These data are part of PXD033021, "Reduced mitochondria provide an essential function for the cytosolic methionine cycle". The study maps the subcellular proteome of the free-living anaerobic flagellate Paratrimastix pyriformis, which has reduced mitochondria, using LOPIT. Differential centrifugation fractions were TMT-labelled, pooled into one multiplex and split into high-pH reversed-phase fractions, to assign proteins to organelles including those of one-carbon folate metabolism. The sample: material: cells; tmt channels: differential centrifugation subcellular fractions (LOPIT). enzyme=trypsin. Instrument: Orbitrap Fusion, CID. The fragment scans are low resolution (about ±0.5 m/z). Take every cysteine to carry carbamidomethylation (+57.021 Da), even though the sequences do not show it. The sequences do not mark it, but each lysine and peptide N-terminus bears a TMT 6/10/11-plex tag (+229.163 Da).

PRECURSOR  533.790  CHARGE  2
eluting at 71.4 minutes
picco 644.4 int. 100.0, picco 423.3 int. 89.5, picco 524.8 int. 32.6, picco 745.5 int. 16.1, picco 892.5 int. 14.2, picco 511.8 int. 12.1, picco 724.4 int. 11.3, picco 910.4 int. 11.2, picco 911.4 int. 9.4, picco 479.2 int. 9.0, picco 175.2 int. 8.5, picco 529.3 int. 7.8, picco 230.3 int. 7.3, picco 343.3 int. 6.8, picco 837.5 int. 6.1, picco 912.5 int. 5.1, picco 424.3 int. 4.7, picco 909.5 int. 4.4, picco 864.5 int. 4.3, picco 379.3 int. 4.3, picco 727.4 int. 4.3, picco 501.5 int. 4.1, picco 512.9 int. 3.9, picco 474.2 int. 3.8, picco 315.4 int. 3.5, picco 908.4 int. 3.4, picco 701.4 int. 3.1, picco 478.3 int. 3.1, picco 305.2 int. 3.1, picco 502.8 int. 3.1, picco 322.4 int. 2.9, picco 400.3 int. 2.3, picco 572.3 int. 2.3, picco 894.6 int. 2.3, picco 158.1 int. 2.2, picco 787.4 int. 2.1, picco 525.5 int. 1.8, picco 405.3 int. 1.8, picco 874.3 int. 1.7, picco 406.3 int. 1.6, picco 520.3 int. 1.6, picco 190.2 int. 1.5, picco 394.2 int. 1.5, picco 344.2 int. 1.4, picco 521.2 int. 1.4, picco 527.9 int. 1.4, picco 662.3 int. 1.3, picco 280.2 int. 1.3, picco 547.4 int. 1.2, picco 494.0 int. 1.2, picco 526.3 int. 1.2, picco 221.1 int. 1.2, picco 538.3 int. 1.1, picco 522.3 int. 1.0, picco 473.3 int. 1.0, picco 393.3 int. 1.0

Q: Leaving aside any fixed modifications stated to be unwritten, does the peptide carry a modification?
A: Modifications to report: none.

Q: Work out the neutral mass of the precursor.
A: 1065.565 Da, which is the difference m/z − 1.00728 multiplied by 2.

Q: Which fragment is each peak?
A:
m/z 175.2: y(1) +R
m/z 322.4: y(2) +F
m/z 423.3: y(3) +T
m/z 724.4: y(6) +GED
m/z 343.3: b(1) +L
m/z 400.3: b(2) +G
m/z 529.3: b(3) +E
m/z 644.4: b(4) +D
m/z 745.5: b(5) +T
m/z 892.5: b(6) +F
m/z 158.1: y(1)-NH3
m/z 305.2: y(2)-NH3
m/z 727.4: b(5)-H2O
m/z 315.4: a(1)
m/z 501.5: a(3)
m/z 864.5: a(6)
m/z 524.8: parent-H2O++
m/z 424.3: y(3) isotope

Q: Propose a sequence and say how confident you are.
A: LGEDTFR
ID confidence: confident, 99%

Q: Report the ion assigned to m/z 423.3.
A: It is y(3) at m/z 423.3: the last 3 residues (TFR), charge 1+.

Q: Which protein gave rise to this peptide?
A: F-actin-capping protein subunit alpha (PAPYR_4139, A0ABQ8UKL0), residues 246 to 252.